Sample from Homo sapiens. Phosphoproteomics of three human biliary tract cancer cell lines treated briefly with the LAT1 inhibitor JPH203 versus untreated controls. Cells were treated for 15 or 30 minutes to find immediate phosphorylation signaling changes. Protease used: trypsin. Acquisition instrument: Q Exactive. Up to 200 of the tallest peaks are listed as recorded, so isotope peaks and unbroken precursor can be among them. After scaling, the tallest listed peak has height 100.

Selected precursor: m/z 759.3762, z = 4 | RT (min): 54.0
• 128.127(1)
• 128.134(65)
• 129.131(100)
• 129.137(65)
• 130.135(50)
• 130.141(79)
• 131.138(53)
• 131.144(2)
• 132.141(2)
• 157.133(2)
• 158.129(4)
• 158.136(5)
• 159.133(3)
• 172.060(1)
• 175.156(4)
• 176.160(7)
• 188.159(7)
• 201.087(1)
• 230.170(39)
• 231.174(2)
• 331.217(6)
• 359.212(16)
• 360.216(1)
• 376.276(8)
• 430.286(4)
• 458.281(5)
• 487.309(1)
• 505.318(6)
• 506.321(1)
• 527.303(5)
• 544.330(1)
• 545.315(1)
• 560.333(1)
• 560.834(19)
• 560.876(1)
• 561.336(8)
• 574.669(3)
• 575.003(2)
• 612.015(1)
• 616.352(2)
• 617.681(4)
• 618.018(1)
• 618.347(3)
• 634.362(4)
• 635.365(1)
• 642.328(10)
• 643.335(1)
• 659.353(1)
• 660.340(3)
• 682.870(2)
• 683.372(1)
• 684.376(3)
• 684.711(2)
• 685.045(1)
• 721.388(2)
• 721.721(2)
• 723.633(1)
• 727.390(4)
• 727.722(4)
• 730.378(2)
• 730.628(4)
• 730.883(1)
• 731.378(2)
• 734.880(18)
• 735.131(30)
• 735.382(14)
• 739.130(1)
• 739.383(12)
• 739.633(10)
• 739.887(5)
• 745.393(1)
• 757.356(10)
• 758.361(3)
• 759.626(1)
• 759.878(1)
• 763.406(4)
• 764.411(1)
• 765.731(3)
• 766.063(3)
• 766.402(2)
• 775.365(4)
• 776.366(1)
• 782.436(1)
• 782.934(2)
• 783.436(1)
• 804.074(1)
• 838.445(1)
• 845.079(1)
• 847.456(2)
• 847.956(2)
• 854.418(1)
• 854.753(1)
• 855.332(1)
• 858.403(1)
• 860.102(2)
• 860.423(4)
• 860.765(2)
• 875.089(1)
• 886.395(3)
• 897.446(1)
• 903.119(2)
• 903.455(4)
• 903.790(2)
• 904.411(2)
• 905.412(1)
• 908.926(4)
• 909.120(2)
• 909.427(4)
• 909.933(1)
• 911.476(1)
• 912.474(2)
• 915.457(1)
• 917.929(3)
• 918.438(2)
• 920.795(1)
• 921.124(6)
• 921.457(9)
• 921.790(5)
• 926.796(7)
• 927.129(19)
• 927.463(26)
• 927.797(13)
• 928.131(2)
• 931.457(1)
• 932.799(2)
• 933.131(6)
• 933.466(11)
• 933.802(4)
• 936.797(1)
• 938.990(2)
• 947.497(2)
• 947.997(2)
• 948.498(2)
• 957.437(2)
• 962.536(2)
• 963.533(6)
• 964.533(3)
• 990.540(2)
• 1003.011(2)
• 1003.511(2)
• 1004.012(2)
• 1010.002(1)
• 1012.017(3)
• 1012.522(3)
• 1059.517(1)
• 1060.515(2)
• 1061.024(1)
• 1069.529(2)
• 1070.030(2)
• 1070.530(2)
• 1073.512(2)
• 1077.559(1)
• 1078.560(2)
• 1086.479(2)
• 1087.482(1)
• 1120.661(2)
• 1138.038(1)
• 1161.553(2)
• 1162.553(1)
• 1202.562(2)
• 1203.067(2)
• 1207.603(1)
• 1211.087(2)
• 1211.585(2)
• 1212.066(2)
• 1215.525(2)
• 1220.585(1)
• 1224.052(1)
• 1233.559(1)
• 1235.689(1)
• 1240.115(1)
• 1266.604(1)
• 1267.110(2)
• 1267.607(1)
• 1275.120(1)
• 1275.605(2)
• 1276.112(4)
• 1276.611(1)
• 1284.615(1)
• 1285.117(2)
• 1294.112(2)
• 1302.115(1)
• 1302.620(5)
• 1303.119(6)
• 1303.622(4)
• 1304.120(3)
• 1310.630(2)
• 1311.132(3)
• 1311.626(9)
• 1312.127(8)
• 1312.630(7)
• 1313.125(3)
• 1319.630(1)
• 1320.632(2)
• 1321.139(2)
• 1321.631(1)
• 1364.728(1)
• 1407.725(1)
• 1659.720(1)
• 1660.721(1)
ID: (tmt)-EVS(ph)DDEAEEK(tmt)EDK(tmt)EEEK(tmt) 0.99
Modified residues: a TMT 6/10/11-plex tag on the N-terminus, phosphorylation on S3, a TMT 6/10/11-plex tag on K10, a TMT 6/10/11-plex tag on K13 and a TMT 6/10/11-plex tag on K17
Elemental formula: C113[13C]16H209N24[15N]4O52P
Calculated monoisotopic mass: 3033.4726 Da
Error: +1.0 ppm
Share of listed intensity explained: 64%
Bonds covered: 16 of 16
Stretches of unproven order: none
Peak identities: 129.131 = reporter | 130.141 = reporter | 129.137 = reporter | 128.134 = reporter | 131.138 = reporter | 130.135 = reporter | 230.170 = whole tag | 735.131 = parent-H3PO4 4+ M+1 | 560.834 = y5 2+ | 734.880 = parent-H3PO4 4+ | 359.212 = b1 | 735.382 = parent-H3PO4 4+ M+2 | 757.356 = b5-H3PO4 | 642.328 = b4-H3PO4 | 561.336 = y5 2+ M+1 | 376.276 = y1 | 331.217 = a1 | 505.318 = y2 | 458.281 = b2 | 527.303 = b3-H3PO4 | 909.427 = b12-H3PO4 2+ M+1 | 617.681 = y9 3+ | 908.926 = b12-H3PO4 2+ | 634.362 = y3 | 727.722 = y12 3+ M+1 | 763.406 = y4 | 727.390 = y12 3+ | 430.286 = a2 | 886.395 = b6-H3PO4 | 618.347 = y6 2+ | 684.376 = y11 3+ | 766.063 = y13 3+ M+1 | 574.669 = y8 3+ | 758.361 = b5-H3PO4 M+1 | 765.731 = y13 3+ | 1086.479 = b8-H3PO4 | 684.711 = y11 3+ M+1 | 766.402 = y13 3+ M+2 | 575.003 = y8 3+ M+1 | 231.174 = whole tag M+1 | 990.540 = y10 2+ | 131.144 = reporter | 1120.661 = y5 | 616.352 = y3-H2O | 1215.525 = b9-H3PO4 | 731.378 = int. EK(tmt)ED | 682.870 = y7 2+ | 957.437 = b7-H3PO4 | 132.141 = reporter M+1 | 745.393 = y4-H2O | 1235.689 = y6 | 1087.482 = b8-H3PO4 M+1 | 909.933 = b12-H3PO4 2+ M+2 | 487.309 = y2-H2O | 360.216 = b1 M+1 | 618.018 = y9 3+ M+1 | 764.411 = y4 M+1 | 128.127 = reporter | 855.332 = b5 | 685.045 = y11 3+ M+2 | 635.365 = y3 M+1 | 643.335 = b4-H3PO4 M+1 | 683.372 = y7 2+ M+1 | 506.321 = y2 M+1 | 804.074 = y14 3+ | 1364.728 = y7 | 1240.115 = y15-H3PO4 2+